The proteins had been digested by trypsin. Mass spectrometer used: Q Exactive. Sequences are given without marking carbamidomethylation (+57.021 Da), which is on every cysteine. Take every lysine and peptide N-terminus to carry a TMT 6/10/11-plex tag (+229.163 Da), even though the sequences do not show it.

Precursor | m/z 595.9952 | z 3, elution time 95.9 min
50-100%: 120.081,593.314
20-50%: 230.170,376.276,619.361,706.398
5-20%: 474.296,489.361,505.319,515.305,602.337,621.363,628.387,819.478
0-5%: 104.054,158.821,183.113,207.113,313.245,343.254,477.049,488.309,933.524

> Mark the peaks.
593.31  b3
120.08  F immonium
230.17  whole tag
706.40  b4
376.28  y1
619.36  y3
505.32  y2
602.34  y3-NH3
819.48  b5
933.52  b6

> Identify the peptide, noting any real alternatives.
1) FTDILNSFNEK, 99%

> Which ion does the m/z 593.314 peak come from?
It is b3 at m/z 593.314: the first 3 residues (FTD), charge 1+.

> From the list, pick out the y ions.
y1, y2 and y3.

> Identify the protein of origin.
Apolipoprotein Bb, tandem duplicate 1 isoform X1 (apobb.1, A0A8M2B7H0), residues 2057 to 2067.

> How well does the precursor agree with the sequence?
That is an error of -4.3 ppm, since the calculated m/z is 595.9978.